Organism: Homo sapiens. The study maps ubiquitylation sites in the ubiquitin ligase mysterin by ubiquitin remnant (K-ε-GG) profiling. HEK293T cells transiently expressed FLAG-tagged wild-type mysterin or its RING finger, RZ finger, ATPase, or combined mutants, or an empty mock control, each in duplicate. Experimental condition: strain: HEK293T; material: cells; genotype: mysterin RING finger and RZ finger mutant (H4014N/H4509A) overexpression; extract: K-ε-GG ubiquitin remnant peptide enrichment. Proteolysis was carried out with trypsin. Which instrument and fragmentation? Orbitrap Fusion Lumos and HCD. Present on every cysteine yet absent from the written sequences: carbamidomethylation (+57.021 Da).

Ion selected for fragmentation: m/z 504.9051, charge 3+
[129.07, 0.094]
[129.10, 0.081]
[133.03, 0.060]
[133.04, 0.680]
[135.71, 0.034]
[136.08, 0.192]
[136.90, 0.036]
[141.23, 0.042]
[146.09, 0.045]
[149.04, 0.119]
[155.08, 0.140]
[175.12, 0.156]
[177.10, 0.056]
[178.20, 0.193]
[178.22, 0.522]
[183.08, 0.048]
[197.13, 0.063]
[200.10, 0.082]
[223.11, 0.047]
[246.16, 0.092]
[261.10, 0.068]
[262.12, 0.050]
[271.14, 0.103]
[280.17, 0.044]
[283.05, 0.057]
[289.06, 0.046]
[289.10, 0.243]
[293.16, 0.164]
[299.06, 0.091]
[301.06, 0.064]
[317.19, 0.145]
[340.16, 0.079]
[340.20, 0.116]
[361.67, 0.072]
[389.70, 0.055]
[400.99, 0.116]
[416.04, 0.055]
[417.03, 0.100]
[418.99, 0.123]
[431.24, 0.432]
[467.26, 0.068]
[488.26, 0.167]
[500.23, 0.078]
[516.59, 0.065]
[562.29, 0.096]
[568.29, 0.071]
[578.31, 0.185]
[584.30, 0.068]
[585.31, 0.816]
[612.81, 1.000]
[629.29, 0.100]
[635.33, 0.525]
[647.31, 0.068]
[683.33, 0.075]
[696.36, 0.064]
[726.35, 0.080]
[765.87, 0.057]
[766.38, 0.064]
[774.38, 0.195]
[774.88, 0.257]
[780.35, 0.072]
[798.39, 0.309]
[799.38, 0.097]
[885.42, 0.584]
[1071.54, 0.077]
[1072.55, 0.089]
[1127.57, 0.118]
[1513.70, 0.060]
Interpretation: GACPK(+114.04)SYGFNAAR
Conf.: 0.99
Runners-up: nothing close
Calculated monoisotopic mass: 1511.6939 Da | Mass error: -0.3 ppm | Cleavages seen: 11 of 12 | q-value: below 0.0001 | Source protein: DNA mismatch repair protein Msh6 (MSH6, P52701) | Protein positions: 1292-1304 | Neutral mass: 1511.693 Da
Matched peaks: y1 at 175.12, y2 at 246.16, y3 at 317.19, y4 at 431.24, y5 at 578.31, y6 at 635.33, y7 at 798.39, y8 at 885.42, y9 at 1127.57, y10^2+ at 612.81, b2 at 129.07, b3 at 289.10, a3 at 261.10, internal CPK(+114.04) at 500.23, internal PK(+114.04)SYG at 647.31, imm C(cam) at 133.04, imm Y at 136.08